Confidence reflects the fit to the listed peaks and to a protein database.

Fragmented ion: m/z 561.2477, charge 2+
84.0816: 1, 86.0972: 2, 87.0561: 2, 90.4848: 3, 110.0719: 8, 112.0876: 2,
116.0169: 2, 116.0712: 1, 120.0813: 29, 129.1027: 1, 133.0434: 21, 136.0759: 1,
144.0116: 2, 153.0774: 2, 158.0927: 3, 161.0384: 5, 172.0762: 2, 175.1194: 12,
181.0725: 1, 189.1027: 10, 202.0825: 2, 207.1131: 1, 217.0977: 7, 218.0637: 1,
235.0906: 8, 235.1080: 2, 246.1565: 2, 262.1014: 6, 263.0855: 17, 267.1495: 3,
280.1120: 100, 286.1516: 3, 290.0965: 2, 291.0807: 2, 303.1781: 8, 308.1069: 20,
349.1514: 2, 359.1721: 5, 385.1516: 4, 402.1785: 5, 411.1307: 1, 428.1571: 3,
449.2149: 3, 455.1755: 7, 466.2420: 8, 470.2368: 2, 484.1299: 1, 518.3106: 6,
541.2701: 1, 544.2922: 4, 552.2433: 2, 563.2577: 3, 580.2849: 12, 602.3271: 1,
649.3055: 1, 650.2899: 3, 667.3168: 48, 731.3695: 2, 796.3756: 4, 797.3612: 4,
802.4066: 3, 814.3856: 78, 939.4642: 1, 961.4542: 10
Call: C[Carbamidomethyl]FFSNYGAR (prob. 0.99)
PTMs: carbamidomethylation on C1
Molecular formula: C50H68N14O14S
Calculated monoisotopic mass: 1120.4760 Da
Explained intensity: 77%
Bond coverage: 8 of 8
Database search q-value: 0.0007
Protein's organism: Candidatus Nitrospira
Measured neutral mass: 1120.481 Da
Residues whose order the peaks leave open: none
Identified fragments:
| m/z | ion |
|---|---|
| 87.06 | immonium N |
| 112.09 | immonium R-NH3 |
| 120.08 | immonium F |
| 133.04 | a(1) |
| 136.08 | immonium Y |
| 158.09 | y(1)-NH3 |
| 175.12 | y(1) |
| 202.08 | int. SN |
| 207.11 | int. FS-CO |
| 217.10 | int. FS-H2O |
| 235.11 | int. FS |
| 246.16 | y(2) |
| 280.11 | a(2) |
| 286.15 | y(3)-NH3 |
| 290.10 | b(2)-H2O |
| 303.18 | y(3) |
| 308.11 | b(2) |
| 349.15 | int. FSN |
| 449.21 | y(4)-NH3 |
| 455.18 | b(3) |
| 466.24 | y(4) |
| 552.24 | precursor-H2O²⁺ |
| 563.26 | y(5)-NH3 |
| 580.28 | y(5) |
| 649.31 | y(6)-H2O |
| 650.29 | y(6)-NH3 |
| 667.32 | y(6) |
| 796.38 | y(7)-H2O |
| 797.36 | y(7)-NH3 |
| 814.39 | y(7) |
| 961.45 | y(8) |

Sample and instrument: The sample originates from Candidatus Nitrospira inopinata. The protein sample was treated with trypsin for digestion. Run on Q Exactive HF, fragmented with HCD.